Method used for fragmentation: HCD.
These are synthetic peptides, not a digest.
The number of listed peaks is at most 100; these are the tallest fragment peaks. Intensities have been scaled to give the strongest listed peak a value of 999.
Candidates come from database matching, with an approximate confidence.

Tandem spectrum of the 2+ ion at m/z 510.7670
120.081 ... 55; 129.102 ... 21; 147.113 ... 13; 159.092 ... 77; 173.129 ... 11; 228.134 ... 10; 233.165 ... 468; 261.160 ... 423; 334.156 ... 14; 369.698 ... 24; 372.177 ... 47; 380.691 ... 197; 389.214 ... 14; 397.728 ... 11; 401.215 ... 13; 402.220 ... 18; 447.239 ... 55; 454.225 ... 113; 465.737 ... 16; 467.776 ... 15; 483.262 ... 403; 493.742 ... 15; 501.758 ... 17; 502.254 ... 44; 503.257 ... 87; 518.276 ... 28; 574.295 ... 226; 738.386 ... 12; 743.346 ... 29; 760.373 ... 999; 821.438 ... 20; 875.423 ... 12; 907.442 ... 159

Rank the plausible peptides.
IFWANQNK
Assignment confidence: near certain

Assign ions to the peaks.
immonium F (120.08), y1-H2O (129.10), y1 (147.11), immonium W (159.09), a2 (233.17), b2 (261.16), internal-FW (334.16), y6-NH3++ (372.18), y6++ (380.69), y3 (389.21), b3 (447.24), y7++ (454.23), prec-H2O++ (501.76), prec-NH3++ (502.25), y4 (503.26), b4 (518.28), y5 (574.30), b6-NH3 (743.35), b6 (760.37), y7 (907.44)